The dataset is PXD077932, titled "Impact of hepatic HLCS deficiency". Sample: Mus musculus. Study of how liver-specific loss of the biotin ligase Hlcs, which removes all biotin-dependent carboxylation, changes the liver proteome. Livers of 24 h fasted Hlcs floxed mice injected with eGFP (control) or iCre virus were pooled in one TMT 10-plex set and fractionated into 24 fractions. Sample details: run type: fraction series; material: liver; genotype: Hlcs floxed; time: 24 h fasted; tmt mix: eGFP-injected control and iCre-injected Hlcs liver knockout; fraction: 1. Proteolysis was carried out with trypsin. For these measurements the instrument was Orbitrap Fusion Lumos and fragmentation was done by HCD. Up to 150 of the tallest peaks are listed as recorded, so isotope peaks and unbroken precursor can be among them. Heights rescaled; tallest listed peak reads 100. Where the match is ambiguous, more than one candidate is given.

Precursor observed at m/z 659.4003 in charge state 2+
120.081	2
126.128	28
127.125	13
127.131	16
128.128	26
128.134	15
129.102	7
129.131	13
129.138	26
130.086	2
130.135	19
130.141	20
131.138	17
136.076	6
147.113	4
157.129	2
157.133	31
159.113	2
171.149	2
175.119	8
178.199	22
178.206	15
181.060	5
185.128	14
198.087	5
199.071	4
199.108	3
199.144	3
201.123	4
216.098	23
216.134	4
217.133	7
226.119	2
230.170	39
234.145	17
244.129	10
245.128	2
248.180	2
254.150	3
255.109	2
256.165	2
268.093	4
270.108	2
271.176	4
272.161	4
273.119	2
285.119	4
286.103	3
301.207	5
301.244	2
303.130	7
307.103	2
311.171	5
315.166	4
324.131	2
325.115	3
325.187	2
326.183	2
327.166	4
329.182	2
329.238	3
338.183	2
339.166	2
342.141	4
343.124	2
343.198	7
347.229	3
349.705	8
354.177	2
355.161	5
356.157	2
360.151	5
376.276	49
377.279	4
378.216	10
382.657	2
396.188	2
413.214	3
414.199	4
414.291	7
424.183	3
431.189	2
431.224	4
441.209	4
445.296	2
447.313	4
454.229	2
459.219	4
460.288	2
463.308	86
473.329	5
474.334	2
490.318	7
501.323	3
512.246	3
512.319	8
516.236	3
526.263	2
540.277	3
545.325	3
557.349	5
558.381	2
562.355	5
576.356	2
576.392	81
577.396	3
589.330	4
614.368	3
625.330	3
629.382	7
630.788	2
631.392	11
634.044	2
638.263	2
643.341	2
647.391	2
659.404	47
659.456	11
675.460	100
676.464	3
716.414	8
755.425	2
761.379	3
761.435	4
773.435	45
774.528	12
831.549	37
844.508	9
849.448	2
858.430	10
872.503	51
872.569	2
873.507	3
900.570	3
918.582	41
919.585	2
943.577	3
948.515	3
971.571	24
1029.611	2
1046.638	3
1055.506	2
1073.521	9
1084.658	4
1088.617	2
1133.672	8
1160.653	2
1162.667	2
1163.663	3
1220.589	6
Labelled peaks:
y4	675.460
y2	463.308
y3	576.392
y1	376.276
p++	659.404
y7	918.582
whole tag	230.170
y6	831.549
a2	157.133
reporter	126.128
reporter	128.128
reporter	129.138
internal SQ	216.098
reporter	130.141
reporter	130.135
reporter	131.138
reporter	127.131
reporter	128.134
b2	185.128
reporter	127.125
reporter	129.131
y5	774.528
internal SGV	244.129
y9	1133.672
internal SQS	303.130
internal SGVV	343.198
internal SQ-H2O	198.087
internal SQSG	360.151
internal ISQ-H2O	311.171
y1 M+1	377.279
b3	272.161
internal SQS-H2O	285.119
internal IS	201.123
y7-H2O	900.570
b3-H2O	254.150
internal VV	199.144
y8	1046.638
y3 M+1	577.396
y4 M+1	676.464
b7-H2O	625.330
internal GVV	256.165
internal QSG	273.119
internal SGV-H2O	226.119
y8-NH3	1029.611
y3-H2O	558.381
y7 M+1	919.585
internal ISQ	329.182
b7	643.341
b6-H2O	526.263
internal VV-CO	171.149
internal QSG-H2O	255.109
y2-H2O	445.296
Putative peptide: AISQSGVVISK[TMT6plex] (0.99)
PTMs: a TMT 6/10/11-plex tag on K11; Molecular formula: C55[13C]4H105N14[15N]O18; Theoretical neutral mass: 1316.7867 Da; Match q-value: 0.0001; Source protein: Carboxylesterase 3A (Ces3a, Q63880); Organism: Mus musculus; Residues the ladder does not order: A1-I2